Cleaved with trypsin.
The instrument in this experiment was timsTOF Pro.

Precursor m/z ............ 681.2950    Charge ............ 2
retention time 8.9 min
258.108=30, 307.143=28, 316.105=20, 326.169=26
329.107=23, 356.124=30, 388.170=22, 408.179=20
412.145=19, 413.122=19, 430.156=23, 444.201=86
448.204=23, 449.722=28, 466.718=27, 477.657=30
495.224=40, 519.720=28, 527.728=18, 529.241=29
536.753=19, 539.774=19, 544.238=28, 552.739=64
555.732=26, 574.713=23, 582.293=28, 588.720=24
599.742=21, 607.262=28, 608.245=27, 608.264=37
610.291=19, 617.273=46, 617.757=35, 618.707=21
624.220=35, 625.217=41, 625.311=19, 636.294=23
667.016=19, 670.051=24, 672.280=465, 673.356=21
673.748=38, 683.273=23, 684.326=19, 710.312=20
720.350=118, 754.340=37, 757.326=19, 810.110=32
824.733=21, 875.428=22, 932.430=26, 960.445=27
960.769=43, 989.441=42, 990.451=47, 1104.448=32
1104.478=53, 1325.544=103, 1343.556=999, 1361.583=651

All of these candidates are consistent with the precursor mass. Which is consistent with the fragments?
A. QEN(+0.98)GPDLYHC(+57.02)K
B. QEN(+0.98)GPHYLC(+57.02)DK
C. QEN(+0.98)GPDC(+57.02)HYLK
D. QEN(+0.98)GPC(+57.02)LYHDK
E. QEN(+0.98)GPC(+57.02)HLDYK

Choose A, QEN(+0.98)GPDLYHC(+57.02)K.

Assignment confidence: confident
Identified fragments: 258.108 is b2; 307.143 is y2; 326.169 is PDL internal; 412.145 is b4-18; 413.122 is b4-17; 430.156 is b4; 444.201 is y3; 466.718 is y7^2; 495.224 is y8^2; 519.720 is b9-17^2; 529.241 is DLYH internal; 544.238 is y9-17^2; 552.739 is y9^2; 607.262 is y4; 608.245 is b10^2; 608.264 is y10-18^2; 617.273 is y10^2; 624.220 is b6-18; 625.217 is b6-17; 672.280 is parent-18^2; 720.350 is y5; 932.430 is y7; 989.441 is y8; 990.451 is y8 iso1; 1104.478 is y9; 1361.583 is parent